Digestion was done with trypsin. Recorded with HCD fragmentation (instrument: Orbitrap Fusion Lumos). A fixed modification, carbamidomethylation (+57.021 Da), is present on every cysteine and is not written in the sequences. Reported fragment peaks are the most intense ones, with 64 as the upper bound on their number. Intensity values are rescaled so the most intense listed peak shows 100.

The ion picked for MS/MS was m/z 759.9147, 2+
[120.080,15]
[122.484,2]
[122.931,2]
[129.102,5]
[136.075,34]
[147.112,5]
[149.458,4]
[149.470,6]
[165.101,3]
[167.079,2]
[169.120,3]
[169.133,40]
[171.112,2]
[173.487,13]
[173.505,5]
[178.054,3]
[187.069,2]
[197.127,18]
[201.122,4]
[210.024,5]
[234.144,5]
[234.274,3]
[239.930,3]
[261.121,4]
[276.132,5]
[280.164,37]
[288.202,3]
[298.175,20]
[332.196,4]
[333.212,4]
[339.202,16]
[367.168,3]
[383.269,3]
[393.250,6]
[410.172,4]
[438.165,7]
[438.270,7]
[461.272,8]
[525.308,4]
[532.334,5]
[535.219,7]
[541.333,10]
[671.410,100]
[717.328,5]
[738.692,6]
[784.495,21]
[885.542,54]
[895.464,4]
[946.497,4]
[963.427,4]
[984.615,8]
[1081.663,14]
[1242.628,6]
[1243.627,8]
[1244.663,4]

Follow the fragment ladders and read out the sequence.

A neutral mass of 1517.815 Da follows from the precursor at m/z 759.9147 with charge 2+.

For the y series, read from the C-terminus and start from water plus a proton (19.018):
y1 147.112: +128.094 = K
y2 234.144: +87.032 = S
y3 333.212: +99.068 = V
y4 461.272: +128.060 = Q
y6 671.410: +210.138 = a gap (could be L/I + P, in either order)
y7 784.495: +113.085 = L/I
y8 885.542: +101.047 = T
y9 984.615: +99.073 = V
y10 1081.663: +97.048 = P
Gap between the last y ion and the whole peptide (MH+): 437.16 = a stretch of undetermined residues

b series, reading in from the N-terminus, initial value a proton (1.007):
b? 438.165: +437.158 = a stretch of undetermined residues
b? 535.219: +97.054 = P

Sequence with mass gaps: [437.158]PVTL[210.138]QVSK. Any L could be I.

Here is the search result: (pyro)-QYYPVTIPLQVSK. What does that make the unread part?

437.158 Da is (pyro)-QYY, whose residues add up to 437.159.
210.138 Da is PL, whose residues add up to 210.137.
The peptide's calculated mass is 1517.813 Da.

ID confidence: 99%
Fragment assignments:
- 129.102: y1-H2O
- 136.075: imm. Y
- 147.112: y1
- 169.133: internal PV-CO
- 197.127: internal PV
- 201.122: internal VT
- 234.144: y2
- 280.164: internal PVT-H2O
- 298.175: internal PVT
- 333.212: y3
- 339.202: internal PLQ
- 410.172: a3
- 438.165: b3
- 438.270: internal PLQV
- 461.272: y4
- 532.334: y10-H2O^2
- 535.219: b4
- 541.333: y10^2
- 671.410: y6
- 717.328: b6-H2O
- 784.495: y7
- 885.542: y8
- 984.615: y9
- 1081.663: y10